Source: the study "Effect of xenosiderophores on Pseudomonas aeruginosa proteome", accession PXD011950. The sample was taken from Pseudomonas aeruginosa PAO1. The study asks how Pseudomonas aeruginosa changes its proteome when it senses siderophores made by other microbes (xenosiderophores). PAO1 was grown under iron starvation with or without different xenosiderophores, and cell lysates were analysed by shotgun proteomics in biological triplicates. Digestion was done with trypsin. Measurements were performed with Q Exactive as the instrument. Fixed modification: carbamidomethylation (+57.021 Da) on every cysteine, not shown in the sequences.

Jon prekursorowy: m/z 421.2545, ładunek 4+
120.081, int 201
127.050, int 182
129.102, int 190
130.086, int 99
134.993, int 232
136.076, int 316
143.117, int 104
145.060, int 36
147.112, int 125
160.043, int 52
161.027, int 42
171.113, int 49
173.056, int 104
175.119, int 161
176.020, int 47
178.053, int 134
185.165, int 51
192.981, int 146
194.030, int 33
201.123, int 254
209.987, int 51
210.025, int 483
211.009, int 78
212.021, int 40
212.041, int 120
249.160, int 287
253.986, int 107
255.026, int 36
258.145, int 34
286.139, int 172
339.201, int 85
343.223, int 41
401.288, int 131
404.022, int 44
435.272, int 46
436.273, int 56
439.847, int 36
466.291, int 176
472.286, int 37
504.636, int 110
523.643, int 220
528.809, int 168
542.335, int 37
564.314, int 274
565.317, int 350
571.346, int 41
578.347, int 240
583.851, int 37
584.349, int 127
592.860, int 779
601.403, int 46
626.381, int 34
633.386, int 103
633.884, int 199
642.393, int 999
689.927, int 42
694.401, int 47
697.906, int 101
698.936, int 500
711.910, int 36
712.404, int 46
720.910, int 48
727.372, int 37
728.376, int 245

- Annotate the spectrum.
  {"y1 +K": 147.11, "y6²⁺": 343.22, "y9²⁺ +IRE": 542.34, "y10²⁺ +T": 592.86, "y11²⁺ +V": 642.39, "y12²⁺ +L": 698.94, "y12³⁺": 466.29, "y13³⁺ +D": 504.64, "y14³⁺ +G": 523.64, "b2 +IG": 171.11, "b3 +D": 286.14, "y1-H2O": 129.10, "y1-NH3": 130.09, "y2-NH3": 201.12, "y10-H2O²⁺": 583.85, "y10-NH3²⁺": 584.35, "y11-H2O²⁺": 633.39, "y11-NH3²⁺": 633.88, "y12-H2O²⁺": 689.93, "a2": 143.12, "a3": 258.15, "internal GD-CO": 145.06, "internal GD": 173.06}

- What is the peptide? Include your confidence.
  IGDLVTIRETRPLAK
Estimated confidence: very high, 99%

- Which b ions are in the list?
  b2 and b3.